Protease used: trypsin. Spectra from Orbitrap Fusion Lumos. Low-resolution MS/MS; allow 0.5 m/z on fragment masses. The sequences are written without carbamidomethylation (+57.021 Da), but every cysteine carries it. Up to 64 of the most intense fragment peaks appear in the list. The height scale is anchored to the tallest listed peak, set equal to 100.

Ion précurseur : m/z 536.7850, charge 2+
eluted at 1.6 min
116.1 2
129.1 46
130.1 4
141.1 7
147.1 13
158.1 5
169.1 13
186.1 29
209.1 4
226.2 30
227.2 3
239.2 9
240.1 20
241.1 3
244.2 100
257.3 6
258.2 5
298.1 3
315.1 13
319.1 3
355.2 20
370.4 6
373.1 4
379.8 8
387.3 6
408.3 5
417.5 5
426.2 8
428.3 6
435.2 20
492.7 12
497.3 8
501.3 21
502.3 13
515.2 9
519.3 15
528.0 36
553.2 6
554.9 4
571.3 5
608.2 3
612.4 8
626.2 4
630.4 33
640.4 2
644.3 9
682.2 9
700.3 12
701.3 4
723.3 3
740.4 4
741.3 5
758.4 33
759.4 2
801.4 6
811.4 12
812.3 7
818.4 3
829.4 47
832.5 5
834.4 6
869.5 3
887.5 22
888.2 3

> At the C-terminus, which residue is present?
Lysine, written K.

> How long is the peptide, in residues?
Residue count: 9.

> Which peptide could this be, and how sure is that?
ANEKKEEPK
Conf.: very high, 99%
Not ruled out: none

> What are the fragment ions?
244.2 is y2, 829.4 is b7, 129.1 is y1-18, 528.0 is prec-18^2, 758.4 is y6, 630.4 is y5, 226.2 is y2-18, 186.1 is b2, 887.5 is y7, 501.3 is y8^2, 355.2 is y3-18, 435.2 is y7-18^2, 502.3 is y4, 147.1 is y1, 315.1 is b3, 169.1 is b2-17, 700.3 is b6, 811.4 is b7-18, 426.2 is b4-17, 612.4 is y5-18, 379.8 is y6^2, 812.3 is b7-18 iso1, 553.2 is b5-18, 801.4 is a7, 571.3 is b5, 158.1 is a2, 701.3 is b6 iso1, 740.4 is y6-18, 373.1 is y3, 298.1 is b3-17, 869.5 is y7-18, 759.4 is y6 iso1

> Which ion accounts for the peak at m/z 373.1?
The identity of the m/z 373.1 peak is y3: the last 3 residues (EPK), charge 1+.

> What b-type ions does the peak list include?
b2, b3, b5, b6 and b7.